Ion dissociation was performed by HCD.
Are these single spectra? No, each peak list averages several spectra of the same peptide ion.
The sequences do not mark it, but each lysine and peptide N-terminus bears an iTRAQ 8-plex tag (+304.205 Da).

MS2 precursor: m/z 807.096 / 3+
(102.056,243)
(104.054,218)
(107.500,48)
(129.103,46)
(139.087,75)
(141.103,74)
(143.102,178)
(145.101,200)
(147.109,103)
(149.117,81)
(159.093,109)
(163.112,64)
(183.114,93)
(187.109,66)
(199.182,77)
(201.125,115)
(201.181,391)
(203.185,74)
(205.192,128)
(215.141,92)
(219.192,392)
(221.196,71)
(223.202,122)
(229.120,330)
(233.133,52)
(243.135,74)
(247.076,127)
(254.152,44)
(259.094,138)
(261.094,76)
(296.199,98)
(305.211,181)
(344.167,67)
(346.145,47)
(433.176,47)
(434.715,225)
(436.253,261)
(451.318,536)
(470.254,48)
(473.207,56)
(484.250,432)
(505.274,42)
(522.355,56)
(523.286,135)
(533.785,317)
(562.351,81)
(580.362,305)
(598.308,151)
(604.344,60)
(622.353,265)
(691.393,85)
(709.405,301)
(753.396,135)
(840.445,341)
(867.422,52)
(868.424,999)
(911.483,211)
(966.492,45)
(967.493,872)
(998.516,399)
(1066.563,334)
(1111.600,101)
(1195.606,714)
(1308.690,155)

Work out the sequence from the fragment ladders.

Neutral precursor mass: 2418.266 Da, from m/z 807.096 at charge 3+.

Stepping through the y ions from the C-terminus, beginning from water plus a proton (19.018):
y1 451.318: +432.300 = K(+304.21)
y2 580.362: +129.044 = E
y3 709.405: +129.043 = E
y4 840.445: +131.040 = M
y5 911.483: +71.038 = A
y6 998.516: +87.033 = S
y7 1111.600: +113.084 = L/I
From: last y ion; to: whole peptide (MH+); difference: 1307.67 = a gap, not read here

Beginning at a proton (1.007), read the b ions from the N-terminus:
b1 436.253: +435.246 = M with the terminal +304.21
b2 523.286: +87.033 = S
b3 622.353: +99.067 = V
b4 753.396: +131.043 = M
b5 868.424: +115.028 = D
b6 967.493: +99.069 = V
b7 1066.563: +99.070 = V
b8 1195.606: +129.043 = E
b9 1308.690: +113.084 = L/I

The peptide that matches is MSVMDVVELISAMEEK, with a calculated mass of 2418.267 Da. Telling L from I takes more than these masses.

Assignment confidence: very high, 99%
Fragment ions: 102.056 -> E immonium; 104.054 -> M immonium; 183.114 -> internal IS-H2O; 187.109 -> internal SV; 201.125 -> internal IS; 215.141 -> internal EL-CO; 229.120 -> internal VE; 243.135 -> internal EL; 247.076 -> internal MD; 259.094 -> internal EE; 261.094 -> internal ME; 305.211 -> whole tag; 346.145 -> internal VMD; 433.176 -> internal SVMD; 436.253 -> b1; 451.318 -> y1; 505.274 -> b2-H2O; 523.286 -> b2; 562.351 -> y2-H2O; 580.362 -> y2; 604.344 -> b3-H2O; 622.353 -> b3; 691.393 -> y3-H2O; 709.405 -> y3; 753.396 -> b4; 840.445 -> y4; 868.424 -> b5; 911.483 -> y5; 967.493 -> b6; 998.516 -> y6; 1066.563 -> b7; 1111.600 -> y7; 1195.606 -> b8; 1308.690 -> b9